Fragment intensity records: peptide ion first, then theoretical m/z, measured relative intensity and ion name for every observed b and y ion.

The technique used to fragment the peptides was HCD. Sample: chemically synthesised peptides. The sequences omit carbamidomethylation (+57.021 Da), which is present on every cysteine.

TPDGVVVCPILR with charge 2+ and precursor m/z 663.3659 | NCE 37
m/z:175.119 | height:31 | label:y1
m/z:199.108 | height:13 | label:b2
m/z:288.203 | height:4 | label:y2
m/z:314.135 | height:9 | label:b3
m/z:371.156 | height:23 | label:b4
m/z:470.225 | height:11 | label:b5
m/z:498.340 | height:25 | label:y4
m/z:569.293 | height:5 | label:b6
m/z:658.370 | height:41 | label:y5
m/z:757.439 | height:66 | label:y6
m/z:856.507 | height:100 | label:y7
m/z:955.576 | height:16 | label:y8
m/z:1012.597 | height:42 | label:y9
m/z:1127.624 | height:43 | label:y10
m/z:1224.677 | height:2 | label:y11

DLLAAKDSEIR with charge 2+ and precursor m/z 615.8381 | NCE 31
m/z:175.119 | height:20 | label:y1
m/z:229.118 | height:90 | label:b2
m/z:288.203 | height:50 | label:y2
m/z:342.202 | height:63 | label:b3
m/z:374.203 | height:10 | label:y6++
m/z:409.722 | height:13 | label:y7++
m/z:413.239 | height:30 | label:b4
m/z:445.241 | height:50 | label:y8++
m/z:484.277 | height:10 | label:b5
m/z:501.783 | height:87 | label:y9++
m/z:504.278 | height:30 | label:y4
m/z:558.325 | height:23 | label:y10++
m/z:619.305 | height:47 | label:y5
m/z:727.398 | height:10 | label:b7
m/z:747.400 | height:53 | label:y6
m/z:818.437 | height:83 | label:y7
m/z:889.474 | height:100 | label:y8
m/z:943.473 | height:10 | label:b9
m/z:1002.558 | height:27 | label:y9

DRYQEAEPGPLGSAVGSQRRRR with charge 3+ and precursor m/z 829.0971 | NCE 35
m/z:175.119 | height:100 | label:y1
m/z:272.135 | height:11 | label:b2
m/z:322.215 | height:2 | label:y4++
m/z:331.220 | height:5 | label:y2
m/z:435.199 | height:4 | label:b3
m/z:458.271 | height:1 | label:y7++
m/z:487.321 | height:3 | label:y3
m/z:563.257 | height:3 | label:b4
m/z:572.257 | height:2 | label:b10++
m/z:586.840 | height:1 | label:y10++
m/z:615.350 | height:1 | label:y11++
m/z:692.300 | height:10 | label:b5
m/z:720.419 | height:2 | label:y13++
m/z:797.456 | height:24 | label:y15++
m/z:892.380 | height:26 | label:b7
m/z:897.496 | height:5 | label:y17++
m/z:999.985 | height:5 | label:b19++
m/z:1046.454 | height:3 | label:b9
m/z:1107.578 | height:3 | label:y20++
m/z:1156.086 | height:5 | label:b21++

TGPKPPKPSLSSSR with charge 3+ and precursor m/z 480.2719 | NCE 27
m/z:159.076 | height:7 | label:b2
m/z:175.119 | height:1 | label:y1
m/z:289.668 | height:2 | label:b6++
m/z:349.183 | height:3 | label:y3
m/z:353.716 | height:6 | label:b7++
m/z:367.196 | height:100 | label:y7++
m/z:384.224 | height:4 | label:b4
m/z:402.242 | height:9 | label:b8++
m/z:436.215 | height:18 | label:y4
m/z:445.758 | height:2 | label:b9++
m/z:481.277 | height:6 | label:b5
m/z:502.300 | height:2 | label:b10++
m/z:528.296 | height:40 | label:y10++
m/z:549.299 | height:14 | label:y5
m/z:578.330 | height:3 | label:b6
m/z:592.343 | height:2 | label:y11++
m/z:636.331 | height:21 | label:y6
m/z:640.870 | height:5 | label:y12++
m/z:669.380 | height:3 | label:y13++
m/z:706.425 | height:24 | label:b7
m/z:733.384 | height:33 | label:y7

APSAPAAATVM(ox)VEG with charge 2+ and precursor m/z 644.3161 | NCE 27
m/z:169.097 | height:7 | label:b2
m/z:205.082 | height:30 | label:y2
m/z:256.129 | height:12 | label:b3
m/z:304.150 | height:33 | label:y3
m/z:327.166 | height:26 | label:b4
m/z:424.219 | height:7 | label:b5
m/z:451.186 | height:16 | label:y4
m/z:495.256 | height:14 | label:b6
m/z:550.254 | height:3 | label:y5
m/z:566.293 | height:29 | label:b7
m/z:637.330 | height:28 | label:b8
m/z:722.339 | height:3 | label:y7
m/z:738.378 | height:19 | label:b9
m/z:837.446 | height:48 | label:b10
m/z:961.466 | height:9 | label:y10
m/z:984.482 | height:100 | label:b11
m/z:1083.550 | height:25 | label:b12

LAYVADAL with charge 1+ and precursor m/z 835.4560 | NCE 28
m/z:185.128 | height:6 | label:b2
m/z:203.139 | height:5 | label:y2
m/z:318.166 | height:4 | label:y3
m/z:348.192 | height:100 | label:b3
m/z:389.203 | height:10 | label:y4
m/z:447.260 | height:59 | label:b4
m/z:488.271 | height:29 | label:y5
m/z:518.297 | height:52 | label:b5
m/z:633.324 | height:73 | label:b6
m/z:651.335 | height:24 | label:y6
m/z:704.361 | height:78 | label:b7
m/z:722.372 | height:3 | label:y7

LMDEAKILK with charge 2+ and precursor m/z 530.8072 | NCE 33
m/z:147.113 | height:36 | label:y1
m/z:245.132 | height:12 | label:b2
m/z:260.197 | height:11 | label:y2
m/z:360.159 | height:6 | label:b3
m/z:373.281 | height:10 | label:y3
m/z:401.212 | height:2 | label:b7++
m/z:408.745 | height:7 | label:y7++
m/z:474.265 | height:25 | label:y8++
m/z:501.376 | height:9 | label:y4
m/z:560.238 | height:2 | label:b5
m/z:572.413 | height:15 | label:y5
m/z:688.333 | height:13 | label:b6
m/z:701.456 | height:17 | label:y6
m/z:801.417 | height:17 | label:b7
m/z:816.483 | height:100 | label:y7
m/z:914.502 | height:5 | label:b8
m/z:947.523 | height:38 | label:y8

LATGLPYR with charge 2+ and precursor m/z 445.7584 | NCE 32
m/z:175.119 | height:23 | label:y1
m/z:185.128 | height:28 | label:b2
m/z:274.663 | height:2 | label:y4++
m/z:286.176 | height:2 | label:b3
m/z:338.182 | height:3 | label:y2
m/z:343.198 | height:2 | label:b4
m/z:435.235 | height:78 | label:y3
m/z:548.319 | height:13 | label:y4
m/z:605.341 | height:45 | label:y5
m/z:706.388 | height:100 | label:y6
m/z:777.425 | height:39 | label:y7

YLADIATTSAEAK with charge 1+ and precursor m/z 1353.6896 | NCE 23
m/z:505.262 | height:26 | label:y5
m/z:606.309 | height:48 | label:y6
m/z:647.340 | height:26 | label:b6
m/z:707.357 | height:51 | label:y7
m/z:778.394 | height:58 | label:y8
m/z:849.435 | height:31 | label:b8
m/z:891.478 | height:81 | label:y9
m/z:936.467 | height:24 | label:b9
m/z:1006.505 | height:16 | label:y10
m/z:1007.504 | height:23 | label:b10
m/z:1077.542 | height:24 | label:y11
m/z:1136.547 | height:100 | label:b11
m/z:1207.584 | height:66 | label:b12

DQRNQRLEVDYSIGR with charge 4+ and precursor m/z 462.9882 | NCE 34
m/z:173.116 | height:2 | label:y3++
m/z:175.119 | height:15 | label:y1
m/z:216.632 | height:2 | label:y4++
m/z:232.140 | height:47 | label:y2
m/z:244.093 | height:1 | label:b2
m/z:298.164 | height:1 | label:y5++
m/z:345.224 | height:42 | label:y3
m/z:347.513 | height:2 | label:b8+++
m/z:399.702 | height:4 | label:b6++
m/z:400.194 | height:2 | label:b3
m/z:432.257 | height:47 | label:y4
m/z:456.244 | height:3 | label:b7++
m/z:520.765 | height:32 | label:b8++
m/z:570.299 | height:44 | label:b9++
m/z:595.320 | height:11 | label:y5
m/z:627.813 | height:100 | label:b10++
m/z:709.345 | height:9 | label:b11++
m/z:710.347 | height:5 | label:y6
m/z:752.861 | height:4 | label:b12++

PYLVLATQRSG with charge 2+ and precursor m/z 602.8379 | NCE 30
m/z:261.123 | height:100 | label:b2
m/z:319.172 | height:4 | label:y3
m/z:374.207 | height:93 | label:b3
m/z:447.231 | height:7 | label:y4
m/z:473.276 | height:32 | label:b4
m/z:521.806 | height:3 | label:b9++
m/z:548.279 | height:27 | label:y5
m/z:586.360 | height:9 | label:b5
m/z:619.316 | height:69 | label:y6
m/z:657.397 | height:4 | label:b6
m/z:732.400 | height:96 | label:y7
m/z:831.468 | height:63 | label:y8
m/z:944.552 | height:62 | label:y9
m/z:1107.616 | height:16 | label:y10

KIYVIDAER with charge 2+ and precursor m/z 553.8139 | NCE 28
m/z:175.119 | height:5 | label:y1
m/z:242.186 | height:14 | label:b2
m/z:375.199 | height:12 | label:y3
m/z:405.250 | height:6 | label:b3
m/z:490.226 | height:9 | label:y4
m/z:504.318 | height:5 | label:b4
m/z:603.310 | height:24 | label:y5
m/z:617.402 | height:2 | label:b5
m/z:702.378 | height:23 | label:y6
m/z:732.429 | height:3 | label:b6
m/z:865.441 | height:100 | label:y7
m/z:932.509 | height:1 | label:b8
m/z:978.525 | height:31 | label:y8

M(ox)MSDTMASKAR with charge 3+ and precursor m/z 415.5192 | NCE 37
m/z:175.119 | height:44 | label:y1
m/z:187.629 | height:1 | label:y3++
m/z:231.145 | height:5 | label:y4++
m/z:246.156 | height:24 | label:y2
m/z:266.664 | height:4 | label:y5++
m/z:279.083 | height:11 | label:b2
m/z:332.184 | height:7 | label:y6++
m/z:374.251 | height:19 | label:y3
m/z:382.708 | height:4 | label:y7++
m/z:461.283 | height:63 | label:y4
m/z:481.142 | height:4 | label:b4
m/z:532.320 | height:100 | label:y5
m/z:549.258 | height:12 | label:y10++
m/z:582.190 | height:2 | label:b5
m/z:663.361 | height:30 | label:y6
m/z:764.408 | height:23 | label:y7
m/z:879.435 | height:10 | label:y8
m/z:966.467 | height:6 | label:y9

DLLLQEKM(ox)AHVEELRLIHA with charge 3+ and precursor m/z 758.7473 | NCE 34
m/z:227.114 | height:42 | label:y2
m/z:229.118 | height:100 | label:b2
m/z:340.198 | height:3 | label:y3
m/z:342.202 | height:47 | label:b3
m/z:361.737 | height:1 | label:y6++
m/z:453.282 | height:2 | label:y4
m/z:455.286 | height:6 | label:b4
m/z:540.314 | height:2 | label:y9++
m/z:583.345 | height:1 | label:b5
m/z:598.311 | height:4 | label:b10++
m/z:608.844 | height:7 | label:y10++
m/z:609.383 | height:5 | label:y5
m/z:644.362 | height:4 | label:y11++
m/z:712.388 | height:3 | label:b6
m/z:717.880 | height:4 | label:y12++
m/z:722.467 | height:8 | label:y6
m/z:781.927 | height:5 | label:y13++
m/z:846.448 | height:9 | label:y14++
m/z:851.510 | height:7 | label:y7
m/z:910.478 | height:8 | label:y15++
m/z:911.480 | height:5 | label:b15++
m/z:967.020 | height:7 | label:y16++
m/z:968.022 | height:5 | label:b16++
m/z:980.552 | height:20 | label:y8
m/z:1023.562 | height:4 | label:y17++
m/z:1024.564 | height:4 | label:b17++
m/z:1058.555 | height:2 | label:b9
m/z:1079.621 | height:15 | label:y9
m/z:1216.680 | height:6 | label:y10
m/z:1287.717 | height:4 | label:y11